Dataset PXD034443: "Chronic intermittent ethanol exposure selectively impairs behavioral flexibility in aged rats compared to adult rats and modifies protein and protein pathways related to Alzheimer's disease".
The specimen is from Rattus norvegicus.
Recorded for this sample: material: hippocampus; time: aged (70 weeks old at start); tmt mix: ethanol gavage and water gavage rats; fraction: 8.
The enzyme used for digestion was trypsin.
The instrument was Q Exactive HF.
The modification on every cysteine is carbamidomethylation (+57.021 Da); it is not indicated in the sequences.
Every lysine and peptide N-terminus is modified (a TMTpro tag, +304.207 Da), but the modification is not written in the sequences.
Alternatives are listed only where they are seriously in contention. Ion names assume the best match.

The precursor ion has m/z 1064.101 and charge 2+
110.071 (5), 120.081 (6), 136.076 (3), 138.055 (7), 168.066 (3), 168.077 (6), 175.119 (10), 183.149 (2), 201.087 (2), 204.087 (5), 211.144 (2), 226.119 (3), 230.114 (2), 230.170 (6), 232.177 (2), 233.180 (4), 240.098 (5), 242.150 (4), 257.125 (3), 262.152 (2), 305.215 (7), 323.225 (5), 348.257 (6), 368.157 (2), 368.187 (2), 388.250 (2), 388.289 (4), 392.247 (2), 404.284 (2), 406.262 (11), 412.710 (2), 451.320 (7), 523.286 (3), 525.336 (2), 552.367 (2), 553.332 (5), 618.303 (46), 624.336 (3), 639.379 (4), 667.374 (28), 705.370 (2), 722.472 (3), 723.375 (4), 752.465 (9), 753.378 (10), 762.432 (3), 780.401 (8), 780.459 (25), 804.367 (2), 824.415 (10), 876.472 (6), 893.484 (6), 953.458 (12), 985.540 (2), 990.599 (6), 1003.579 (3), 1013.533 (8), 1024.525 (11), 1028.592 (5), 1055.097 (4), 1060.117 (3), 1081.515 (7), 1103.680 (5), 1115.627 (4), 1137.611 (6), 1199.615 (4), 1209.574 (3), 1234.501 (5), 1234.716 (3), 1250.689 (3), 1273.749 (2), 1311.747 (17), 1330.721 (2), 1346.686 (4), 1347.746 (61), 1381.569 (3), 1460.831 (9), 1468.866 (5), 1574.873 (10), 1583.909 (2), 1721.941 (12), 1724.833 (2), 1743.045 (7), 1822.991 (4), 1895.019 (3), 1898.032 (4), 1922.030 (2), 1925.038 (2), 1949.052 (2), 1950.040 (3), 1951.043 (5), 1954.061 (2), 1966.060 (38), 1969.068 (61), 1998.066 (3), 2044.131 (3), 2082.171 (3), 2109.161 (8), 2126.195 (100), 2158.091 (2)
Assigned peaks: 120.08 -> immonium F; 136.08 -> immonium Y; 175.12 -> y1; 305.22 -> tag ion; 406.26 -> b1; 525.34 -> a2; 553.33 -> b2; 639.38 -> a3; 667.37 -> b3; 705.37 -> y7-H2O; 723.38 -> y7; 752.47 -> a4; 780.40 -> y8; 780.46 -> b4; 893.48 -> y9; 990.60 -> b6; 1024.53 -> y10; 1055.10 -> precursor-H2O 2+; 1103.68 -> b7; 1137.61 -> y11; 1234.72 -> b8; 1250.69 -> y12; 1330.72 -> y13-NH3; 1347.75 -> y13; 1460.83 -> y14; 1574.87 -> y15; 1721.94 -> y16
Possible identities:
#1 TFNLPLLMLGGGGYTIR | confident
Mods: only the fixed ones; Bond coverage: 11 of 16; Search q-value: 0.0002; Species: Rattus norvegicus